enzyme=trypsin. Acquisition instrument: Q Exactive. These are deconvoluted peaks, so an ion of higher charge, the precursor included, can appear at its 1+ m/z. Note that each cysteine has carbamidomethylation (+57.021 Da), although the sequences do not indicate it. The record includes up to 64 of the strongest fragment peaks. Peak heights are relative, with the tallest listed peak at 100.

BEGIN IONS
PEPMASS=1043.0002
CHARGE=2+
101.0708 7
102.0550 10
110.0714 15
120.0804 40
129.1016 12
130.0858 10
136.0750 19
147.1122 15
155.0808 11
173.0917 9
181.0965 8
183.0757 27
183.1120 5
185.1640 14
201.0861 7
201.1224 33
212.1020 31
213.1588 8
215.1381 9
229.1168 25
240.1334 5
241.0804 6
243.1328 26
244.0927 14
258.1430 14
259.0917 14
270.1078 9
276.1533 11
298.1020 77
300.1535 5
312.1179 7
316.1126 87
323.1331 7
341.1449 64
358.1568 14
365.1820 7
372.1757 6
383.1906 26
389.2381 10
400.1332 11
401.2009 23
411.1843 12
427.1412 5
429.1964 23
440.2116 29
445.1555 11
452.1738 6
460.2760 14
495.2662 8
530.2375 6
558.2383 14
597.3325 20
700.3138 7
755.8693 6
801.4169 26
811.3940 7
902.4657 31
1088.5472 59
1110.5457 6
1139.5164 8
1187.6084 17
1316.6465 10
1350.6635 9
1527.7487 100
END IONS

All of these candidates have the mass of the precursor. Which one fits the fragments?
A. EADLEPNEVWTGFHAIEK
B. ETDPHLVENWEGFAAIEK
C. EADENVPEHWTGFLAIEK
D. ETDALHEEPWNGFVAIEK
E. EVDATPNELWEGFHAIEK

Which one? A, EADLEPNEVWTGFHAIEK. b and y ions that find a matching peak: 15 for A, 4 for B, 7 for C, 5 for D and 7 for E.

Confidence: very strong
Ion assignments:
m/z 1527.7487: y13
m/z 316.1126: b3
m/z 298.1020: b3-H2O
m/z 341.1449: internal-EPN
m/z 1088.5472: y9
m/z 120.0804: imm(F)
m/z 201.1224: internal-DL-CO
m/z 212.1020: internal-PN
m/z 902.4657: y8
m/z 440.2116: internal-PNEV
m/z 183.0757: b2-H2O
m/z 801.4169: y7
m/z 243.1328: internal-LE
m/z 229.1168: internal-DL
m/z 401.2009: a4
m/z 429.1964: b4
m/z 597.3325: y5
m/z 1187.6084: y10
m/z 110.0714: imm(H)
m/z 147.1122: y1
m/z 244.0927: internal-NE
m/z 258.1430: y2-H2O
m/z 358.1568: internal-DLE
m/z 558.2383: b5
m/z 460.2760: y4
m/z 411.1843: b4-H2O
m/z 129.1016: y1-H2O
m/z 276.1533: y2
m/z 1316.6465: y11
m/z 389.2381: y3
m/z 102.0550: a1
m/z 130.0858: y1-NH3
m/z 173.0917: a2
m/z 215.1381: internal-LE-CO
m/z 323.1331: internal-EPN-H2O
m/z 201.0861: b2
m/z 755.8693: y13-NH3++
m/z 300.1535: internal-ADL